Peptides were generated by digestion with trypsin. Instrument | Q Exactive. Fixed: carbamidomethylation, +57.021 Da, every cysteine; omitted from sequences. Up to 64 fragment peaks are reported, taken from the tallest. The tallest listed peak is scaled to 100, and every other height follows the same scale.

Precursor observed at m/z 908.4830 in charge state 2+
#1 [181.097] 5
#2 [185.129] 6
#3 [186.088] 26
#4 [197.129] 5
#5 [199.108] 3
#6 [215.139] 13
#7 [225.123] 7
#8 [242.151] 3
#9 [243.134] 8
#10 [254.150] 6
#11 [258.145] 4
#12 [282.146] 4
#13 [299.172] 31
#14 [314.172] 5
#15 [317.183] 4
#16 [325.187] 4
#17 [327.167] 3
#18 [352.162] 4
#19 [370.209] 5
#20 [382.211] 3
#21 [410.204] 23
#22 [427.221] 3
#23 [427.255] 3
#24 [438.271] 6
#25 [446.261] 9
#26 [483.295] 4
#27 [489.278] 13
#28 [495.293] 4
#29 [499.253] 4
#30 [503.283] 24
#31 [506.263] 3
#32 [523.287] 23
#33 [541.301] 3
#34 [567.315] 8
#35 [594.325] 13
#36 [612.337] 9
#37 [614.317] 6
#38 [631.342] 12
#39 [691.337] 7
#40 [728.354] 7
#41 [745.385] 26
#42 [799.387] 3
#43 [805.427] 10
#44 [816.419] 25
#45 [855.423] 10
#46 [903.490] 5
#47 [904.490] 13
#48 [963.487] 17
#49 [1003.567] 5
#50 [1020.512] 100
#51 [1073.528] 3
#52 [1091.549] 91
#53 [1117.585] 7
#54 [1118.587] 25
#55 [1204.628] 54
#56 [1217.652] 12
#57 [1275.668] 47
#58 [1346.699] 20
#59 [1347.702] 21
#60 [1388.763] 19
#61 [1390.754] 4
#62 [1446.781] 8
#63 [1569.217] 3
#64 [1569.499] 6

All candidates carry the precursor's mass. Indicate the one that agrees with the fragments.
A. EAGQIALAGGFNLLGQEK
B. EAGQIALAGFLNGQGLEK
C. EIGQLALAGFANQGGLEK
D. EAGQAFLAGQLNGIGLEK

Candidate C: EIGQLALAGFANQGGLEK.

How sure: confident
Assignments: [(185.129, "LA internal"), (186.088, "GQ internal"), (215.139, "a2"), (225.123, "b2-H2O"), (242.151, "QL internal"), (243.134, "b2"), (258.145, "y2-H2O"), (282.146, "b3-H2O"), (299.172, "IGQ internal"), (370.209, "GQLA internal"), (410.204, "b4-H2O"), (446.261, "y4"), (503.283, "y5"), (523.287, "b5-H2O"), (541.301, "b5"), (594.325, "b6-H2O"), (612.337, "b6"), (614.317, "y6-NH3"), (631.342, "y6"), (728.354, "y7-NH3"), (745.385, "y7"), (799.387, "y8-NH3"), (816.419, "y8"), (963.487, "y9"), (1020.512, "y10"), (1073.528, "y11-H2O"), (1091.549, "y11"), (1204.628, "y12"), (1275.668, "y13"), (1388.763, "y14")]
Looks chimeric with: GNPTVEVDVVLSDGSLGR (2+, m/z 907.47): y5 489.278, y7 691.337, y9 903.490, y11 1117.585